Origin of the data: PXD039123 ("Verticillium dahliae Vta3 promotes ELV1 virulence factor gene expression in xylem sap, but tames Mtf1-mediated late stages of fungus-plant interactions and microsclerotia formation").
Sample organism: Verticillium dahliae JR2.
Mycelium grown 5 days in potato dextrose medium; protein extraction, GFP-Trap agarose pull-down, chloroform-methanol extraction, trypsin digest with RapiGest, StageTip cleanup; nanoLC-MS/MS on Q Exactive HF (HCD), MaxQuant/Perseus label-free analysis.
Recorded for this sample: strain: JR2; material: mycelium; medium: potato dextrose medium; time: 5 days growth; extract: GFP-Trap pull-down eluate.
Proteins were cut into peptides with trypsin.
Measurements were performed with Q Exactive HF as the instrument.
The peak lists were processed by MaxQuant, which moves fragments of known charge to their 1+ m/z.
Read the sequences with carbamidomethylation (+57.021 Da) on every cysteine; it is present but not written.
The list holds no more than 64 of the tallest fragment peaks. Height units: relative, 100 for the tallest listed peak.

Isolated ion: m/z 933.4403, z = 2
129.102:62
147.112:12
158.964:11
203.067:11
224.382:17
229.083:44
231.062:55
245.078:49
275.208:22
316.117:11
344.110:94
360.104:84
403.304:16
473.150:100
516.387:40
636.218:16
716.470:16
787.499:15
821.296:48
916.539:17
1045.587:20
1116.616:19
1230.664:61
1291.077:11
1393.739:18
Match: [+42.0106]-ADDEYNAEEAAELKKK [very strong]
PTMs: acetylation on the N-terminus
Monoisotopic mass: 1864.8691 Da
Mass error: -1.6 ppm
Intensity explained: 96%
Backbone bonds with an ion: 13 of 15
Protein: 40S ribosomal protein S15 (BJF96_g7752, A0A2J8ES41)
Neutral mass: 1864.866 Da
Residues the ladder does not order: A1-D2, A11-E12
Fragment ions: b4 (473.150) | b3 (344.110) | internal-DDE (360.104) | y1-18 (129.102) | y11 (1230.664) | internal-DD (231.062) | internal-DE (245.078) | b7 (821.296) | b2 (229.083) | y4 (516.387) | y2 (275.208) | y9 (1045.587) | y10 (1116.616) | y12 (1393.739) | y8 (916.539) | y3 (403.304) | b5 (636.218) | y6 (716.470) | y7 (787.499) | y1 (147.112) | internal-DD-28 (203.067) | a3 (316.117)